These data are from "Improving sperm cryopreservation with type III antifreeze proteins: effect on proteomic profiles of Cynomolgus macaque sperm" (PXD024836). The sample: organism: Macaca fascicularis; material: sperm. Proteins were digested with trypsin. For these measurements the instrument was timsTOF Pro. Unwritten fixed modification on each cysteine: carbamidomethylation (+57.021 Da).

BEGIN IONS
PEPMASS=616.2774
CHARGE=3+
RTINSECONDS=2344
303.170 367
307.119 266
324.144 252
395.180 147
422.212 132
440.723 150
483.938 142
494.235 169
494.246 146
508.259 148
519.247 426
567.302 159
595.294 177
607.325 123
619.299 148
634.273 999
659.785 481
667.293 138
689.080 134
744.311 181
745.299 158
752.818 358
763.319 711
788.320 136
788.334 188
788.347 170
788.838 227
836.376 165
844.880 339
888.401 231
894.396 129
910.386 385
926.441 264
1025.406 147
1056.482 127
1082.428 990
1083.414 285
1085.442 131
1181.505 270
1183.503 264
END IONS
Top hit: ASLAWHVGDFEDTDQR
Probability correct: 99%
Mods: none | Molecular formula: C80H115N23O28 | Error: -9.6 ppm | Intensity explained: 67% | Backbone bonds with an ion: 13 of 15 | Observed mass: 1845.810 Da
Annotation: 303.170 y2 +QR; 519.247 y4 +TD; 634.273 y5 +D; 763.319 y6 +E; 910.386 y7 +F; 1025.406 y8 +D; 1082.428 y9 +G; 1181.505 y10 +V; 659.785 y11++ +H; 752.818 y12++ +W; 788.347 y13++ +A; 844.880 y14++ +L; 888.401 y15++ +S; 745.299 y6-H2O; 744.311 y12-NH3++; 836.376 y14-NH3++; 324.144 internal WH; 395.180 internal AWH; 494.246 internal AWHV; 508.259 internal LAWH